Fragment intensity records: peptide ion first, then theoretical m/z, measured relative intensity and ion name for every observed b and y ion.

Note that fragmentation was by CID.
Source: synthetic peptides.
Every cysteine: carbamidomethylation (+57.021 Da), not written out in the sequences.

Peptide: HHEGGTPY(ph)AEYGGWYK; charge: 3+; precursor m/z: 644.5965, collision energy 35
<peaks>
202.587/1% (b3++);
231.098/1% (b4++);
259.609/2% (b5++);
275.125/11% (b2);
277.142/1% (y4++);
305.653/1% (y5++);
310.176/18% (y2);
358.659/4% (b7++);
387.184/13% (y6++);
404.168/6% (b3);
451.706/2% (y7++);
461.189/4% (b4);
480.174/13% (b8++);
487.224/6% (y8++);
496.255/9% (y3);
515.693/11% (b9++);
518.211/4% (b5);
553.277/20% (y4);
580.214/51% (b10++);
608.739/12% (y9++);
610.298/85% (y5);
619.258/57% (b6);
657.266/100% (y10++);
661.746/15% (b11++);
690.256/7% (b12++);
707.789/4% (y11++);
716.311/1% (b7);
718.767/4% (b13++);
764.811/3% (y13++);
773.362/81% (y6);
811.807/14% (b14++);
829.332/5% (y14++);
893.338/16% (b15++);
897.862/2% (y15++);
902.404/31% (y7);
959.341/5% (b8);
973.441/18% (y8);
1030.378/3% (b9);
1159.420/2% (b10);
1216.471/13% (y9);
1313.524/3% (y10)
</peaks>

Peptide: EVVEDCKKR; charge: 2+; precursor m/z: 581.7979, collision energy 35
<peaks>
175.119/2% (y1);
229.118/3% (b2);
303.214/2% (y2);
353.687/1% (y5++);
418.208/2% (y6++);
430.695/1% (b7++);
431.309/2% (y3);
457.229/2% (b4);
467.742/21% (y7++);
494.742/2% (b8++);
517.277/2% (y8++);
572.256/100% (b5);
706.366/2% (y5);
835.409/2% (y6);
860.382/1% (b7);
934.477/5% (y7);
988.477/3% (b8);
1033.546/2% (y8)
</peaks>

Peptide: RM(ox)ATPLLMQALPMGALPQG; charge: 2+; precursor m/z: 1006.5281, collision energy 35
<peaks>
301.151/13% (y3);
375.181/3% (b3);
414.235/5% (y4);
476.229/5% (b4);
542.293/4% (y6);
670.365/1% (b12++);
686.365/4% (b6);
735.885/4% (b13++);
770.387/100% (y8);
799.449/15% (b7);
799.914/12% (b15++);
856.456/34% (b16++);
883.471/11% (y9);
904.983/3% (b17++);
930.490/8% (b8);
954.508/7% (y10);
969.012/9% (b18++);
1058.549/6% (b9);
1082.566/2% (y11);
1129.586/6% (b10);
1213.607/2% (y12);
1242.670/98% (b11);
1326.691/7% (y13);
1470.763/4% (b13);
1536.828/6% (y15);
1598.822/8% (b15);
1711.906/51% (b16)
</peaks>

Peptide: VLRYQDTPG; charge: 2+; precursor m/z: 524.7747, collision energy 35
<peaks>
173.092/40% (y2);
213.160/1% (b2);
274.140/5% (y3);
369.261/6% (b3);
389.167/1% (y4);
438.732/9% (b7++);
487.259/10% (b8++);
660.383/5% (b5);
680.289/4% (y6);
775.410/7% (b6);
836.390/4% (y7);
876.457/100% (b7)
</peaks>

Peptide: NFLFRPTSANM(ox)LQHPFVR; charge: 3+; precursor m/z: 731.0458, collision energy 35
<peaks>
262.119/11% (b2);
328.187/9% (y5++);
375.203/20% (b3);
392.217/4% (y6++);
421.256/4% (y3);
448.759/2% (y7++);
518.309/100% (y4);
522.271/11% (b4);
574.796/9% (b10++);
579.298/7% (y9++);
614.816/7% (y10++);
648.314/48% (b11++);
655.367/65% (y5);
658.332/13% (y11++);
678.372/22% (b5);
704.856/33% (b12++);
708.856/9% (y12++);
757.383/9% (y13++);
768.885/11% (b13++);
775.425/4% (b6);
783.426/46% (y6);
835.433/11% (y14++);
837.414/35% (b14++);
876.473/7% (b7);
896.510/17% (y7);
908.967/54% (y15++);
959.475/9% (b16++);
963.505/9% (b8);
965.509/61% (y16++);
1009.009/17% (b17++);
1034.542/13% (b9);
1043.546/2% (y8);
1148.585/9% (b10);
1295.620/2% (b11);
1408.704/2% (b12);
1536.763/9% (b13)
</peaks>